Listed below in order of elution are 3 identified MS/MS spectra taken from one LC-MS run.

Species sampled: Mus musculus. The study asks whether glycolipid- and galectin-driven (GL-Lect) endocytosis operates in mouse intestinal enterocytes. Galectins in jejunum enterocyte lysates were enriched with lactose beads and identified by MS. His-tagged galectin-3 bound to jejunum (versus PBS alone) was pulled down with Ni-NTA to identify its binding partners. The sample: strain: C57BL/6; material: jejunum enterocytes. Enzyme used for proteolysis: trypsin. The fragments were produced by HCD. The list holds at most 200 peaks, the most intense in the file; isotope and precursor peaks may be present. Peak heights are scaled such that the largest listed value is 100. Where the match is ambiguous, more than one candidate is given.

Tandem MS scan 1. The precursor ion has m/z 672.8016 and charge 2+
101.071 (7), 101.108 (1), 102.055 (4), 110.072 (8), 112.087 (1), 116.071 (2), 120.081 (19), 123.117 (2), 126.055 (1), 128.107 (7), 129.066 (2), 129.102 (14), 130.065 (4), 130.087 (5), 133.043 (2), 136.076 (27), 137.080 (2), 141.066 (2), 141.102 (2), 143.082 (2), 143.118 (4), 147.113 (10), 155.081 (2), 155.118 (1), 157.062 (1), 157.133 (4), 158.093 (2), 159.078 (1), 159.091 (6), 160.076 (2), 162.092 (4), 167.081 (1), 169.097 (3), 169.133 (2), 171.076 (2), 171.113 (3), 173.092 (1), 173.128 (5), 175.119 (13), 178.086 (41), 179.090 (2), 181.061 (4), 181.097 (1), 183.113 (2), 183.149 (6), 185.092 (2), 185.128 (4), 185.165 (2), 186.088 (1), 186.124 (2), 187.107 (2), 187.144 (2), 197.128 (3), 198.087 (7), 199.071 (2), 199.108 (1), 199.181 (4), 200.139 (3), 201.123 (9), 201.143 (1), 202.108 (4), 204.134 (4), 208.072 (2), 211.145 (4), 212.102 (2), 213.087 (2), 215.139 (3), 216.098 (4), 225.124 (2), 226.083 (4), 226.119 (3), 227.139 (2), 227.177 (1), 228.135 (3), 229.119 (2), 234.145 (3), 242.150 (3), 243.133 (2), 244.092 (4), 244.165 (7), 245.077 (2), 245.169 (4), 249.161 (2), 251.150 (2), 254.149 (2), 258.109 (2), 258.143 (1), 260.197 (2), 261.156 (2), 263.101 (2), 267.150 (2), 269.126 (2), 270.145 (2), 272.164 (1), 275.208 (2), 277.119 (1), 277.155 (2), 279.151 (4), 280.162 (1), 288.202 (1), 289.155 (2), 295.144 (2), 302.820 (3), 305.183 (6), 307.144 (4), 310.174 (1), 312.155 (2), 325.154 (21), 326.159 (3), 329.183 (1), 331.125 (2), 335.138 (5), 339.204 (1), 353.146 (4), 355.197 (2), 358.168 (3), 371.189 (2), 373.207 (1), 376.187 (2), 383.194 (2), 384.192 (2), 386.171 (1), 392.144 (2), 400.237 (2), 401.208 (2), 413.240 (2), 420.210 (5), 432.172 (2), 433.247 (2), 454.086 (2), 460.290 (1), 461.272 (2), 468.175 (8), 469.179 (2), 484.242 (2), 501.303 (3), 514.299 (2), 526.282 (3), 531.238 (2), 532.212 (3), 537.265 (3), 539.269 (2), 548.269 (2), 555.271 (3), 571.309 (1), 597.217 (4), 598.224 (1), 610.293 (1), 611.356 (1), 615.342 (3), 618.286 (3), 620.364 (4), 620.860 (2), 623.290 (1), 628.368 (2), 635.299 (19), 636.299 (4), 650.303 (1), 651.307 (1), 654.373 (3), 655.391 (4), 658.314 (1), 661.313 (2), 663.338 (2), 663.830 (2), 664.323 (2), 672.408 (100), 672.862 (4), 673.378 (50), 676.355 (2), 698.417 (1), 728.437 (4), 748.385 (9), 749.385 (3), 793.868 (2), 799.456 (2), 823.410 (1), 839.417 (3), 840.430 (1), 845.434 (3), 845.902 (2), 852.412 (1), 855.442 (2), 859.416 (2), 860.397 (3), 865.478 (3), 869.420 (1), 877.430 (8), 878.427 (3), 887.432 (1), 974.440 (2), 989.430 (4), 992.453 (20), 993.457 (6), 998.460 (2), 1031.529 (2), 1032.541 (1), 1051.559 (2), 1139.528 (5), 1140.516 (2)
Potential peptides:
1. [Acetyl]-YFDEISQDTGK (confidence 85%)
Molecular formula: C59H85N13O23 | Theoretical neutral mass: 1343.5881 Da | Matched intensity: 41% | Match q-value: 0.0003 | Protein: Eukaryotic peptide chain release factor subunit 1 (Etf1, Q8BWY3) | Species: Mus musculus
Fragment annotation: 101.071 immonium Q, 101.108 immonium K, 102.055 immonium E, 120.081 immonium F, 129.102 y1-H2O, 130.087 y1-NH3, 136.076 immonium Y, 137.080 immonium Y 13C, 141.066 int. TG-H2O, 147.113 y1, 159.078 int. TG, 173.128 int. IS-CO, 178.086 a1, 179.090 a1 13C, 183.113 int. IS-H2O, 186.124 y2-H2O, 187.107 y2-NH3, 198.087 int. SQ-H2O, 201.123 int. IS, 204.134 y2, 215.139 int. EI-CO, 216.098 int. SQ, 225.124 int. EI-H2O, 243.133 int. EI, 244.092 int. QD, 245.077 int. DE, 263.101 int. FD, 305.183 y3, 325.154 a2, 326.159 a2 13C, 329.183 int. ISQ, 331.125 int. SQD, 335.138 b2-H2O, 353.146 b2, 392.144 int. FDE, 420.210 y4, 432.172 int. SQDT, 468.175 b3, 469.179 b3 13C, 531.238 y5-NH3, 548.269 y5, 597.217 b4, 598.224 b4 13C, 635.299 y6, 636.299 y6 13C, 748.385 y7, 749.385 y7 13C, 859.416 y8-H2O, 860.397 y8-NH3, 877.430 y8, 878.427 y8 13C, 974.440 y9-H2O, 992.453 y9, 993.457 y9 13C, 1139.528 y10

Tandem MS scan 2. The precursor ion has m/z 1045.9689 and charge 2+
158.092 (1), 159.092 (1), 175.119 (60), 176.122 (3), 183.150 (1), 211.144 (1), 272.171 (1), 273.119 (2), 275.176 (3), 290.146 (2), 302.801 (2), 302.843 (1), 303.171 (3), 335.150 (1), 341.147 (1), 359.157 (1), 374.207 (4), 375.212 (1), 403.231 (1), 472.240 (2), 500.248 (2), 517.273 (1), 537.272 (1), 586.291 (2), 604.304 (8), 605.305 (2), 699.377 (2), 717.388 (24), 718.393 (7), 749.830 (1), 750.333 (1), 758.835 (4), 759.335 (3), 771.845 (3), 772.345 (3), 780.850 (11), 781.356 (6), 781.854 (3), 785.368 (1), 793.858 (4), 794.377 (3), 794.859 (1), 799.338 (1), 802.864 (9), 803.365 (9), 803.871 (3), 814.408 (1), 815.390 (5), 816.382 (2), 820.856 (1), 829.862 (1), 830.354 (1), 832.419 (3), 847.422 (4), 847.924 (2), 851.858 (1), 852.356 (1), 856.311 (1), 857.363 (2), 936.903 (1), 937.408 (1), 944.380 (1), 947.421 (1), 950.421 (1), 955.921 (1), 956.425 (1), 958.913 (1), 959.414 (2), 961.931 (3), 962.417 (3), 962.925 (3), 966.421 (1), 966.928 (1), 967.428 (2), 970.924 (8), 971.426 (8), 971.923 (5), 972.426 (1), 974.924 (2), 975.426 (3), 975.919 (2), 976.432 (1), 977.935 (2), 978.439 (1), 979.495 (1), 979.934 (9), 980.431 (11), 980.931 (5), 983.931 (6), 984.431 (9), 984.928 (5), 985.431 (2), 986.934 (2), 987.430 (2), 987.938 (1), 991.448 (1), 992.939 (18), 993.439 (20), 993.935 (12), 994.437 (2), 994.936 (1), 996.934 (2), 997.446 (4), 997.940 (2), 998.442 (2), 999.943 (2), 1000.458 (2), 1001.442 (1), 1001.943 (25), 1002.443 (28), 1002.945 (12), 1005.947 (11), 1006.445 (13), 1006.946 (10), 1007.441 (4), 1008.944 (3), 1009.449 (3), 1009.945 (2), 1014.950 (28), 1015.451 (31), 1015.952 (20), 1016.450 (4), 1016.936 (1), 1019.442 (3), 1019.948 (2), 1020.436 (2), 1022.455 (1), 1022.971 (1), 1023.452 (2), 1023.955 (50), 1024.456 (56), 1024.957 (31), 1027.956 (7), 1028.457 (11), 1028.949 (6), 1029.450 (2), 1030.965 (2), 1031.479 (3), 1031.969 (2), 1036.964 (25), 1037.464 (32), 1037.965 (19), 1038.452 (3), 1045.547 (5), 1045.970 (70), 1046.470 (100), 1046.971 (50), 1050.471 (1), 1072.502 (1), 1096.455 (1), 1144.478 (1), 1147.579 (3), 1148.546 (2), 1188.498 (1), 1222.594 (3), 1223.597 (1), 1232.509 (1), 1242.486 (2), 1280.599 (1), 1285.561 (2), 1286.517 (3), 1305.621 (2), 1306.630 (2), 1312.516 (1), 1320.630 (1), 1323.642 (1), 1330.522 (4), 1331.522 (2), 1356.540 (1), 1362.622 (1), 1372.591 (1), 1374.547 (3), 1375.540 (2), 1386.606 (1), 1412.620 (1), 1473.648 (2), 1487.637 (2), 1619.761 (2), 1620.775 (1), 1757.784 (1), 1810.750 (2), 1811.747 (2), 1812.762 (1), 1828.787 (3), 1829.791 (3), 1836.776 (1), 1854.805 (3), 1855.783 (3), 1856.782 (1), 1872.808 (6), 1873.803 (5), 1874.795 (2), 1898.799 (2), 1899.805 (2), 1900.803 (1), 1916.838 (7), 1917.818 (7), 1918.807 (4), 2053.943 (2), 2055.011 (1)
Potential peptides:
1. GTGGVDTAATGSVFDISNLDR and a calcium ion in place of two protons (+37.947 Da), position not fixed by the fragments (confidence 90%)
Protein: Creatine kinase U-type, mitochondrial (Ckmt1, P30275) | Species: Mus musculus
Fragment annotation: 158.092 y1-NH3, 175.119 y1, 176.122 y1 13C, 273.119 b4, 290.146 y2, 403.231 y3, 500.248 y4-NH3, 517.273 y4, 586.291 y5-H2O, 604.304 y5, 605.305 y5 13C, 699.377 y6-H2O, 717.388 y6, 718.393 y6 13C, 814.408 y7-H2O, 815.390 y7-NH3, 832.419 y7, 851.858 y16-NH3^2, 852.356 y16-NH3^2 13C, 1008.944 y20-NH3^2, 1009.449 y20-NH3^2 13C, 1009.945 y20-NH3^2 13C2, 1036.964 p-H2O^2, 1037.464 p-H2O^2 13C, 1037.965 p-H2O^2 13C2, 1045.970 p^2, 1046.470 p^2 13C, 1046.971 p^2 13C2, 1147.579 y10-H2O, 1323.642 y12, 1356.540 b15-H2O, 1374.547 b15, 1375.540 b15 13C, 1487.637 b16, 1898.799 b20-H2O, 1899.805 b20-H2O 13C, 1900.803 b20-H2O 13C2

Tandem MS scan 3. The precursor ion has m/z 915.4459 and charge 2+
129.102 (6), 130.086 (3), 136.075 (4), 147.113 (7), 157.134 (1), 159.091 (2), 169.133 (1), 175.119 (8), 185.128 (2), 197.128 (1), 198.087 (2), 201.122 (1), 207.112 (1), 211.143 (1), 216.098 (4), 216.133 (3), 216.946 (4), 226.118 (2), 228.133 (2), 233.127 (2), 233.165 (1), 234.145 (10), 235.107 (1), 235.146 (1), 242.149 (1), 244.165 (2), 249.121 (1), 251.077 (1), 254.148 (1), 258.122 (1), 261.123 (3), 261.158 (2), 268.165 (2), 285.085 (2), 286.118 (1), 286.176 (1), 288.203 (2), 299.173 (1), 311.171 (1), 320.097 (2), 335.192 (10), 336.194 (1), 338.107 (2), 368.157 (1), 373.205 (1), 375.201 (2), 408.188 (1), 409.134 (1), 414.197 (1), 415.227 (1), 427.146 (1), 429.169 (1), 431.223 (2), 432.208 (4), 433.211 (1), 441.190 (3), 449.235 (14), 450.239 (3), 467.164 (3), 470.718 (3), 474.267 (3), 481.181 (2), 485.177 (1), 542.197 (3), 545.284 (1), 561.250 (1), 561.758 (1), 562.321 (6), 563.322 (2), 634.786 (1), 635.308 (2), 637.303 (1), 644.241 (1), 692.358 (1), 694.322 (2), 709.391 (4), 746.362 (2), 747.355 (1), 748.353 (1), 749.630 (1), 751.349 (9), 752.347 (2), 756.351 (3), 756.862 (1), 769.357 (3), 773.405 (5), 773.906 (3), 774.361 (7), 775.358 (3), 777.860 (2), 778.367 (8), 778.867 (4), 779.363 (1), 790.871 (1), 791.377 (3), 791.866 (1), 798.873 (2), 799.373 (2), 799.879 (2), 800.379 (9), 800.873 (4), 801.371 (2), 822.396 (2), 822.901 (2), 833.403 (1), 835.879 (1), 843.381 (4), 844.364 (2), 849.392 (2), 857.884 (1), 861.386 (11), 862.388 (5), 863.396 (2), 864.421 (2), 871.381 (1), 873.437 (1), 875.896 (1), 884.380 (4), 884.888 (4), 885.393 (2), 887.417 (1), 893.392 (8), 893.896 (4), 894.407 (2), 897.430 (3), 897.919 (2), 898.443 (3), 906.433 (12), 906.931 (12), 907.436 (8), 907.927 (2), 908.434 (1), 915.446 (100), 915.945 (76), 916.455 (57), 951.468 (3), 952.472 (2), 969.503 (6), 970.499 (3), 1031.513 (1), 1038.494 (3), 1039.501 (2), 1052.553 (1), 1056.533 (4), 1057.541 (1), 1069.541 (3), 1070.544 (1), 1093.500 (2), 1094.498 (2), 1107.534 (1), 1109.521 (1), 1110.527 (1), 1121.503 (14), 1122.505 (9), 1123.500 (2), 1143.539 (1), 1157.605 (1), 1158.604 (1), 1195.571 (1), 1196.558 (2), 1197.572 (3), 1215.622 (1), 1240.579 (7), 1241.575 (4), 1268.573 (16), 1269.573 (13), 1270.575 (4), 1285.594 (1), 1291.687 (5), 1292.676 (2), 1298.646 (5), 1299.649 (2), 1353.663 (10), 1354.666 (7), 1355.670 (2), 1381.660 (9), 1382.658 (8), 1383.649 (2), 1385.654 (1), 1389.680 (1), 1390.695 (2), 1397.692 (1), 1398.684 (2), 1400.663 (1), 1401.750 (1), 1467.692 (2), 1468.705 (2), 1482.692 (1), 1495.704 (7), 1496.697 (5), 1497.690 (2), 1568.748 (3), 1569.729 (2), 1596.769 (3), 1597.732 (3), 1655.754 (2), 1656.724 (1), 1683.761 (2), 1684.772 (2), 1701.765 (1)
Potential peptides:
1. FDRGYISPYFINTSK, carrying a sodium ion in place of a proton (+21.982 Da) at an undetermined site (confidence 90%)
Protein: 60 kDa heat shock protein, mitochondrial (Hspd1, P63038) | Species: Mus musculus
Fragment annotation: 129.102 y1-H2O, 130.086 y1-NH3, 136.075 immonium Y, 147.113 y1, 198.087 int. NT-H2O, 201.122 int. IS, 216.098 int. NT, 216.133 y2-H2O, 228.133 int. IN, 233.127 int. PY-CO, 233.165 int. FI-CO, 234.145 y2, 235.146 y2 13C, 261.123 int. PY, 261.158 int. FI, 285.085 b2, 335.192 y3, 336.194 y3 13C, 375.201 int. FIN, 408.188 int. PYF, 431.223 y4-H2O, 432.208 y4-NH3, 433.211 y4-NH3 13C, 441.190 b3, 449.235 y4, 450.239 y4 13C, 470.718 b8-H2O^2, 481.181 b4-NH3, 545.284 y5-NH3, 561.250 b9^2, 562.321 y5, 563.322 y5 13C, 634.786 b10^2, 644.241 b5-NH3, 692.358 y6-NH3, 709.391 y6, 746.362 a6, 748.353 b12^2, 756.351 b6-H2O, 773.405 y13^2, 773.906 y13^2 13C, 774.361 b6, 775.358 b6 13C, 798.873 b13^2, 799.373 b13^2 13C, 799.879 b13^2 13C2, 833.403 b14-H2O^2, 843.381 b7-H2O, 844.364 b7-NH3, 861.386 b7, 862.388 b7 13C, 863.396 b7 13C2, 906.433 p-H2O^2, 906.931 p-H2O^2 13C, 907.436 p-H2O^2 13C2, 915.446 p^2, 915.945 p^2 13C, 916.455 p^2 13C2, 969.503 y8, 970.499 y8 13C, 1056.533 y9, 1057.541 y9 13C, 1093.500 a9, 1094.498 a9 13C, 1121.503 b9, 1122.505 b9 13C, 1123.500 b9 13C2, 1240.579 a10, 1241.575 a10 13C, 1268.573 b10, 1269.573 b10 13C, 1270.575 b10 13C2, 1353.663 a11, 1354.666 a11 13C, 1355.670 a11 13C2, 1381.660 b11, 1382.658 b11 13C, 1389.680 y12, 1390.695 y12 13C, 1495.704 b12, 1496.697 b12 13C, 1497.690 b12 13C2, 1568.748 a13, 1596.769 b13, 1683.761 b14, 1684.772 b14 13C